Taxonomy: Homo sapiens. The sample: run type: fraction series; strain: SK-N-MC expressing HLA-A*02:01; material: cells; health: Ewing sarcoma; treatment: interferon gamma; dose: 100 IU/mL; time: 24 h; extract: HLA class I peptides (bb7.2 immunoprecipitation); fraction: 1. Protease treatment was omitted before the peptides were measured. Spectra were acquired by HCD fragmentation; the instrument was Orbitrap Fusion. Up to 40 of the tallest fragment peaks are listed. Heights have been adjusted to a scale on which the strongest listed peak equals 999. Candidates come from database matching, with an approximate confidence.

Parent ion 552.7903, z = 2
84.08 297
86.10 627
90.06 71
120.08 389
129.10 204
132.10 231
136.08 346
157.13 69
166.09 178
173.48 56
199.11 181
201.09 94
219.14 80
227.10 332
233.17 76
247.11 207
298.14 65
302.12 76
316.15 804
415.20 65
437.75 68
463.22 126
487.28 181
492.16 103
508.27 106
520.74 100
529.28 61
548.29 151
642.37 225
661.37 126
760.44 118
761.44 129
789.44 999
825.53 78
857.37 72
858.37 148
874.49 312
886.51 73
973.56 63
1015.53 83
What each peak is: 90.06 y1 +A; 316.15 y3 +PE; 463.22 y4 +F; 529.28 b4; 642.37 b5 +L; 789.44 b6 +F; 1015.53 b8 +PE; 508.27 b8++; 201.09 y2-H2O; 298.14 y3-H2O; 761.44 a6; 199.11 internal PE-CO; 227.10 internal PE; 302.12 internal WD; 415.20 internal WDL; 84.08 imm(K-NH3); 86.10 imm(L/I); 120.08 imm(F)
Interpretation: KVWDLFPEA - 99%
Chemical formula: C54H77N11O14
Calculated monoisotopic mass: 1103.5651 Da
Error: +0.8 ppm
Matched intensity: 61%
Bonds covered: 4 of 8
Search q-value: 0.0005
Neutral mass: 1103.566 Da